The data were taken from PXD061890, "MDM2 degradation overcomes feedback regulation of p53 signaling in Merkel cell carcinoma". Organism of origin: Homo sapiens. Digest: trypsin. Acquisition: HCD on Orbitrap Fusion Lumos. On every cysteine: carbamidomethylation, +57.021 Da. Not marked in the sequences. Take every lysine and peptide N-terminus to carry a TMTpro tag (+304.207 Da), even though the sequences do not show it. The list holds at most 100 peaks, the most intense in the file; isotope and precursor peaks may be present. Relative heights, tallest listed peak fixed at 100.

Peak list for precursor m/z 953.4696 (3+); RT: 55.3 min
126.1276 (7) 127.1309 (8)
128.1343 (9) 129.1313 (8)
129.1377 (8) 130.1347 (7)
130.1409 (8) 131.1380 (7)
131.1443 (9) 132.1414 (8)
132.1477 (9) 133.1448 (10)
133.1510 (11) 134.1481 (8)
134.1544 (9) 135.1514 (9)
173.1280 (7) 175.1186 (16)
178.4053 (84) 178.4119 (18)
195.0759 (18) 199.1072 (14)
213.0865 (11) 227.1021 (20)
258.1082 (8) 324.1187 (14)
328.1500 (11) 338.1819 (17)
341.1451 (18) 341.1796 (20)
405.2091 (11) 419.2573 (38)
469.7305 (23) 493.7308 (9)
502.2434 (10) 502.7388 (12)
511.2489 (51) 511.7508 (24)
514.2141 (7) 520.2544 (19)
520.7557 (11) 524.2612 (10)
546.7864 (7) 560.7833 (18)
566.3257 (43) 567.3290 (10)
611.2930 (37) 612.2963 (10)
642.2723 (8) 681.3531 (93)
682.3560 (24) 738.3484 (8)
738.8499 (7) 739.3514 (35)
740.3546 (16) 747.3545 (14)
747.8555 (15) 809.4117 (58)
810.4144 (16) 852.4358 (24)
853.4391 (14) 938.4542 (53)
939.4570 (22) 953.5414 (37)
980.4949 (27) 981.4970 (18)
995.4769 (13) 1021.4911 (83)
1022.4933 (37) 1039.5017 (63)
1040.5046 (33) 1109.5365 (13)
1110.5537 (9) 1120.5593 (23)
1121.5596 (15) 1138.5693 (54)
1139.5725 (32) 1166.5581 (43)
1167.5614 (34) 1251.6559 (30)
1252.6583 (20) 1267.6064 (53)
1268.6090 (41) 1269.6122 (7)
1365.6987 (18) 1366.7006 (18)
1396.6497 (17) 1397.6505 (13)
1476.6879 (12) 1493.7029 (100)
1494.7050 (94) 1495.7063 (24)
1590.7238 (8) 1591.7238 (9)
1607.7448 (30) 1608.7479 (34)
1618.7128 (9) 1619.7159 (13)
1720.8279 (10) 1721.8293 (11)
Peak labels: y1+ +R = 175.12 | y2+ +Y = 338.18 | y3+ +W = 524.26 | y4+ +S = 611.29 | y5+ +Q = 739.35 | y6+ +I = 852.44 | y7+ +Q = 980.49 | y8+ +E = 1109.54 | y9+ +G = 1166.56 | y10+ +T = 1267.61 | y11+ +E = 1396.65 | y12+ +P = 1493.70 | y12++ = 747.35 | y13+ +N = 1607.74 | y14+ +I = 1720.83 | b1+ +N = 419.26 | b2+ +F = 566.33 | b3+ +D = 681.35 | b4+ +Q = 809.41 | b5+ +E = 938.45 | b6+ +T = 1039.50 | b7+ +V = 1138.57 | b8+ +I = 1251.66 | b9+ +N = 1365.70 | y12-NH3+ = 1476.69 | y12-H2O++ = 738.35 | y13-NH3+ = 1590.72 | b6-H2O+ = 1021.49 | b7-H2O+ = 1120.56 | int. PE-CO = 199.11 | int. PE = 227.10 | int. QE = 258.11 | int. PET = 328.15 | int. NPE = 341.15 | int. PETGE = 514.21 | int. PETGEQ = 642.27 | reporter ion = 126.13 | reporter ion = 127.13 | reporter ion = 128.13 | reporter ion = 129.13 | reporter ion = 129.14 | reporter ion = 130.13 | reporter ion = 130.14 | reporter ion = 131.14 | reporter ion = 131.14 | reporter ion = 132.14 | reporter ion = 132.15 | reporter ion = 133.14 | reporter ion = 133.15 | reporter ion = 134.15 | reporter ion = 134.15 | reporter ion = 135.15 | b2+ isotope = 567.33 | y4+ isotope = 612.30 | b3+ isotope = 682.36 | y12-H2O++ isotope = 738.85 | y5+ isotope = 740.35 | y12++ isotope = 747.86 | b4+ isotope = 810.41 | y6+ isotope = 853.44 | b5+ isotope = 939.46 | y7+ isotope = 981.50 | b6-H2O+ isotope = 1022.49 | b6+ isotope = 1040.50 | b7-H2O+ isotope = 1121.56 | b7+ isotope = 1139.57 | y9+ isotope = 1167.56 | b8+ isotope = 1252.66 | y10+ isotope = 1268.61 | y10+ 2nd isotope = 1269.61 | b9+ isotope = 1366.70 | y11+ isotope = 1397.65 | y12+ isotope = 1494.71 | y12+ 2nd isotope = 1495.71 | y13-NH3+ isotope = 1591.72 | y13+ isotope = 1608.75 | y14+ isotope = 1721.83
Interpretation: NFDQETVINPETGEQIQSWYR
ID confidence: 99%
Modified residues: only the fixed ones; Error: +0.9 ppm; Matched intensity: 80%; Cleavages seen: 20 of 20; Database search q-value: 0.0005; Source protein: Dipeptidyl peptidase 3 (DPP3, Q9NY33); Protein's organism: Homo sapiens; Measured neutral mass: 2857.387 Da; Cleavage: one end was not made by the enzyme